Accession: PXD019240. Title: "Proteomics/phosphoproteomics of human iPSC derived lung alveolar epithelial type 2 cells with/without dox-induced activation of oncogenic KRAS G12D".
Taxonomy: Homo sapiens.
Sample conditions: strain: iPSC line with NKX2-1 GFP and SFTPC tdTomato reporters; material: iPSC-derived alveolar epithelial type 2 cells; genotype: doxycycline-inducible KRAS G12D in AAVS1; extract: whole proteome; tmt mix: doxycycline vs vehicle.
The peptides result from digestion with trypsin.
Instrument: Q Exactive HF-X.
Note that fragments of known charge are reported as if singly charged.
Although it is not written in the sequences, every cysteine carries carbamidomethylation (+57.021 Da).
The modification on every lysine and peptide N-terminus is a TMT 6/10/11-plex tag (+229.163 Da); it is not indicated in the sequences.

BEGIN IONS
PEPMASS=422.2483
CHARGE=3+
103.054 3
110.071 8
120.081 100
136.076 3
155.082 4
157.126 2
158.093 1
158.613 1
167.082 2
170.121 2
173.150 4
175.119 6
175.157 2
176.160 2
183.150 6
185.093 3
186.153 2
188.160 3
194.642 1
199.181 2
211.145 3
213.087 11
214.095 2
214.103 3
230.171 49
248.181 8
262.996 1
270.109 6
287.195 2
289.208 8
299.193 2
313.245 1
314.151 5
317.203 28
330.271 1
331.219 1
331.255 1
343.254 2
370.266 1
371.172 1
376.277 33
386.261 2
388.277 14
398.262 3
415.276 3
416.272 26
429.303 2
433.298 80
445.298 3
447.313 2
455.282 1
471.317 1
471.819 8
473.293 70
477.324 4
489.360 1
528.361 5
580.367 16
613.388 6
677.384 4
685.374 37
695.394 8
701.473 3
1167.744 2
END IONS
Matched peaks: 120.08 = imm. F, 155.08 = internal GP, 185.09 = internal PD-CO, 213.09 = internal PD, 230.17 = cleaved tag, 270.11 = internal GPD, 289.21 = a1, 317.20 = b1, 376.28 = y1, 388.28 = a2, 398.26 = b2-H2O, 416.27 = b2, 433.30 = y2, 445.30 = a3, 455.28 = b3-H2O, 473.29 = b3, 580.37 = y3, 677.38 = y4-H2O, 685.37 = b5, 695.39 = y4
Candidate peptides:
- SVGPDFGK: 99%
Modified residues: only the fixed ones | Chemical formula: C52[13C]8H95N11[15N]2O16 | Mass error: +0.1 ppm | Matched intensity: 80% | Bond coverage: 7 of 7 | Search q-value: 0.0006 | From protein: DNA-dependent protein kinase catalytic subunit (PRKDC, P78527) | Position in protein: 2695-2702 | Taxon: Homo sapiens | Observed mass: 1263.723 Da